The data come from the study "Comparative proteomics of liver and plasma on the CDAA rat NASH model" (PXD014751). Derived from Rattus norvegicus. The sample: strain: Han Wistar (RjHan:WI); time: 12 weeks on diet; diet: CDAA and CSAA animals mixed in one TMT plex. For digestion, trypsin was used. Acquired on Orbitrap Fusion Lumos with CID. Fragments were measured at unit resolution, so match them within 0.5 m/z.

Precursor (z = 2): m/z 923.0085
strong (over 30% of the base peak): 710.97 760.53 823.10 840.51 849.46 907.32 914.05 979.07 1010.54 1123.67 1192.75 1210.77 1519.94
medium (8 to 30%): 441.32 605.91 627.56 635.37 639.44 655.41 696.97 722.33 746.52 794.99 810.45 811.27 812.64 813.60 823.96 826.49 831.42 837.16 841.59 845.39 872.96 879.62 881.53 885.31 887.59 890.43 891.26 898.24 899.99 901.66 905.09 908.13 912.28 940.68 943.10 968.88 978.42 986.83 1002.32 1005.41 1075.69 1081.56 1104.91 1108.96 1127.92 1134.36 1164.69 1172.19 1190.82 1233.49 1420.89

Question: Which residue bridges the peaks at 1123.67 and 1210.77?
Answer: The spacing comes out at 87.10. That corresponds to serine (S), residue mass 87.03.

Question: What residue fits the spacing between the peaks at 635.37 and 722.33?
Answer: Delta = 86.96; match: serine (S) (residue mass 87.03).

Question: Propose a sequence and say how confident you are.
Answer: (tmt)-RVGLPEEISPLVC(cam)F
Conf.: confident

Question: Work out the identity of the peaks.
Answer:
760.53 b12++
710.97 b11++
840.51 b13++
1210.77 b9+
1123.67 b8+
914.05 precursor-H2O++
1519.94 b12+
1010.54 b7+
1192.75 b9-H2O+
635.37 y5+
655.41 b4+
605.91 b9++
1420.89 b11+
722.33 y6+
627.56 a4+
881.53 b6+